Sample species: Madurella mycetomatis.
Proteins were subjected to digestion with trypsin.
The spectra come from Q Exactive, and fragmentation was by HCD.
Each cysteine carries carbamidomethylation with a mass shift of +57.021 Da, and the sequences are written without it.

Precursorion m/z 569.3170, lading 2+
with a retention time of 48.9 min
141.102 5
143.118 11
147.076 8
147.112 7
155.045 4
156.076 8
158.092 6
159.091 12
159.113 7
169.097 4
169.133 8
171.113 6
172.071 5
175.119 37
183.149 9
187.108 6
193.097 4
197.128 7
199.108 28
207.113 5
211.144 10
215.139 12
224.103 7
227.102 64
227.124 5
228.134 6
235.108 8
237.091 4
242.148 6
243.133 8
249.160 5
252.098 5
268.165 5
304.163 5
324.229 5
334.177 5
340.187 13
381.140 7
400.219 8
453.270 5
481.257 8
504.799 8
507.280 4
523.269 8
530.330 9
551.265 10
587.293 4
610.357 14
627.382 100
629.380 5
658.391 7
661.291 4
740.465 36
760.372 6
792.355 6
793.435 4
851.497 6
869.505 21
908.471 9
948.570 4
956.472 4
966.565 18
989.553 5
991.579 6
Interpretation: GNPELPLLER
Confidence: 0.99
Alternative assignments: nothing close
Modifications: none | Chemical formula: C50H84N14O16 | Monoisotopic mass: 1136.6190 Da | Precursor mass error: +0.4 ppm | Intensity explained: 63% | Cleavages seen: 7 of 9 | Taxon: Madurella mycetomatis | Observed mass: 1136.619 Da | Order not fixed by the main ion series: G1-N2
Fragment annotation:
155.045  b2-NH3+
158.092  y1-NH3+
172.071  b2+
175.119  y1+
183.149  int(LP-CO)
199.108  int(PE-CO)
211.144  int(LP)
215.139  int(EL-CO)
227.102  int(PE)
243.133  int(EL)
252.098  b3-NH3+
304.163  y2+
324.229  int(LPL)
340.187  int(PEL)
381.140  b4-NH3+
400.219  y3-NH3+
453.270  int(ELPL)
530.330  y4+
610.357  y5-NH3+
627.382  y5+
740.465  y6+
851.497  y7-H2O+
869.505  y7+
966.565  y8+